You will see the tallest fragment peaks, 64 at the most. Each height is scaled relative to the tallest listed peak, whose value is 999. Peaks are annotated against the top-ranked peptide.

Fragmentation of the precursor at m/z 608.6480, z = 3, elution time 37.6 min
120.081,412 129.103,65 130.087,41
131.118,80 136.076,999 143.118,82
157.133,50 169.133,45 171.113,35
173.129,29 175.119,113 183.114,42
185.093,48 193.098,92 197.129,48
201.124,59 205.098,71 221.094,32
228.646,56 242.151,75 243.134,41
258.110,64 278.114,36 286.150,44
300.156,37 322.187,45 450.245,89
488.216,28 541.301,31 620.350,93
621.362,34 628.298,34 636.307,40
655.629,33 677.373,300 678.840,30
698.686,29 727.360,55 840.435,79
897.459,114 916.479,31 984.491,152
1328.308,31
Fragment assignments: y1 175.119, y3 450.245, y5 620.350, y6 677.373, y8 897.459, b2 242.151, b5 541.301, b7 727.360, b8 840.435, b10 984.491, y2-NH3 286.150, internal-AV-CO 143.118, internal-AV 171.113, internal-LS-CO 173.129, internal-LS-H2O 183.114, internal-GY-CO 193.098, internal-LS 201.124, internal-GY 221.094, internal-QE 258.110, internal-GYG 278.114, internal-EAV 300.156, F immonium 120.081, Y immonium 136.076
Rank 1: IQEAVDALSGYGGIFQR
Match probability: 99%
Formula: C81H126N22O26
Monoisotopic mass: 1822.9214 Da
Precursor error: +0.4 ppm
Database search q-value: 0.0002
Neutral mass: 1822.922 Da

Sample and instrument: The digestion used trypsin. Acquisition: HCD on Q Exactive HF.